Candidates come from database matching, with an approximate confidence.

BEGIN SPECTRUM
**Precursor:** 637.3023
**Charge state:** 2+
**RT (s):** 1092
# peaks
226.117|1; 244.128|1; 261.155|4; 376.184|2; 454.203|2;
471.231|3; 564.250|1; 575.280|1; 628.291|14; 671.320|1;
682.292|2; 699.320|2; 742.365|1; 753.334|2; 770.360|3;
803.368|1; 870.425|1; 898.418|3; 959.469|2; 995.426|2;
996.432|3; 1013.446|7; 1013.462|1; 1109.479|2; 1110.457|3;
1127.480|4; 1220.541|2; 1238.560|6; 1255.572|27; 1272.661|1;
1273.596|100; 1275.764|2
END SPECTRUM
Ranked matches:
1) QGERPMAQDNK	0.99
Elemental formula: C50H84N18O19S
Calculated mass: 1272.5881 Da
Precursor mass error: +1.5 ppm
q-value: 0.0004
Protein: Chaperone protein DnaK (dnaK, P20442)
Observed mass: 1272.590 Da
Specificity: one end was not made by the enzyme
Peak labels: 244.128 y2-NH3, 261.155 y2, 376.184 y3, 454.203 b4-NH3, 471.231 b4, 564.250 b10(2+), 575.280 y5, 628.291 p-H2O(2+), 682.292 b6-NH3, 699.320 b6, 742.365 a7, 753.334 b7-NH3, 770.360 b7, 803.368 y7, 870.425 a8, 898.418 b8, 959.469 y8, 995.426 b9-H2O, 996.432 b9-NH3, 1013.446 b9, 1109.479 b10-H2O, 1110.457 b10-NH3, 1127.480 b10, 1273.596 p

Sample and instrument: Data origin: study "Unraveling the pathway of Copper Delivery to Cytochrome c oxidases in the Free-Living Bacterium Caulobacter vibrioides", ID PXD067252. Species sampled: Caulobacter vibrioides NA1000. Experimental condition: strain: NA1000; material: whole cells. Digestion was done with trypsin. Acquisition was done on timsTOF Pro.